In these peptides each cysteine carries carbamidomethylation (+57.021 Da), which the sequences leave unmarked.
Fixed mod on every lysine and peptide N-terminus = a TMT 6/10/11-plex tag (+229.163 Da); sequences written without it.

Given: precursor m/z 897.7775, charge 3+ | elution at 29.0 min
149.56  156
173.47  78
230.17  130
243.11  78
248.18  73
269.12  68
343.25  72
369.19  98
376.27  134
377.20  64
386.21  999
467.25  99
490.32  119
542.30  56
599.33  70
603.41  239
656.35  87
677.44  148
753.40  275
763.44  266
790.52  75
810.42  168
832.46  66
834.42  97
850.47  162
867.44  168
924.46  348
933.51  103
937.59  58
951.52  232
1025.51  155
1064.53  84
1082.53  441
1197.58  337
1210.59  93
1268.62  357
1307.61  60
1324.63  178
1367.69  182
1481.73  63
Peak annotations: 386.21 y4, 542.30 y6, 656.35 y8, 753.40 y9, 377.20 y9^2+, 810.42 y10, 867.44 y11, 924.46 y12, 1025.51 y13, 1082.53 y14, 1210.59 y15, 1324.63 y16, 343.25 b1, 490.32 b2, 603.41 b3, 763.44 b4, 850.47 b5, 951.52 b6, 1197.58 b8, 1268.62 b9, 1367.69 b10, 1481.73 b11, 369.19 y4-17, 1307.61 y16-17, 832.46 b5-18, 933.51 b6-18, 243.11 int. NQ, 269.12 int. GGGP, 230.17 cleaved tag
Hits:
- LFLCSTMDAVNQGTGGGPGGGVPGGR (99%)
Modified residues: only the fixed ones
Molecular formula: C110[13C]4H184N33[15N]O37S2
Mass error: -0.0 ppm
Species: Chaetomium thermophilum
Neutral mass: 2690.311 Da
Stretches of unproven order: M7-D8, G21-V22, P23-R26

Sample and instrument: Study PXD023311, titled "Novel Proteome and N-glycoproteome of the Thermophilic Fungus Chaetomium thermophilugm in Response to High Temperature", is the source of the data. The biological material was derived from Thermochaetoides thermophila. Digest: trypsin. Instrument = Q Exactive Plus; fragmentation = HCD.